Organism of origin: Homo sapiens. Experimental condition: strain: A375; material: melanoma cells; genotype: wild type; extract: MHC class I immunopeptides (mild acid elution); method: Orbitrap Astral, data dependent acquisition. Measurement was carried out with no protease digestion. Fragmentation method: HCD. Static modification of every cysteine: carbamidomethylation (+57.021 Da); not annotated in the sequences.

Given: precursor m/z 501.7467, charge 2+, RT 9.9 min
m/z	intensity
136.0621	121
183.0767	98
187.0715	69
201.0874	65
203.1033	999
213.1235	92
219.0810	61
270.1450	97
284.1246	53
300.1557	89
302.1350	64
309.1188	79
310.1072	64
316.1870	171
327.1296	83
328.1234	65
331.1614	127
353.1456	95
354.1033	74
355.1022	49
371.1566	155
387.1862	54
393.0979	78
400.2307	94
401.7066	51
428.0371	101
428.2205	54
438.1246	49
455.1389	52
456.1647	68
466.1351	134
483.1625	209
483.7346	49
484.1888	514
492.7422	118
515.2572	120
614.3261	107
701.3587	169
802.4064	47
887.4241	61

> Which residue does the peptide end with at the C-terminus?
Proline (P).

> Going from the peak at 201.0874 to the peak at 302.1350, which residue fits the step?
The spacing comes out at 101.0476. That corresponds to threonine (T), residue mass 101.0477.

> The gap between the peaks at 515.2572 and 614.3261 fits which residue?
The interval measures 99.0689 and matches valine (V), residue mass 99.0684.

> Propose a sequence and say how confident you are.
[Acetyl]-SATSVDQRP, probability 0.99

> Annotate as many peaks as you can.
183.0767 = b2-18, 201.0874 = b2, 284.1246 = b3-18, 302.1350 = b3, 371.1566 = b4-18, 400.2307 = y3, 401.7066 = y7^2, 428.2205 = y8-18^2, 492.7422 = precursor-18^2, 515.2572 = y4, 614.3261 = y5, 701.3587 = y6, 802.4064 = y7, 887.4241 = b8

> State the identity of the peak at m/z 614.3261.
m/z 614.3261 is assigned as y5, that is, the last 5 residues (VDQRP), charge 1+.

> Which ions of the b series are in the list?
b2, b3 and b8.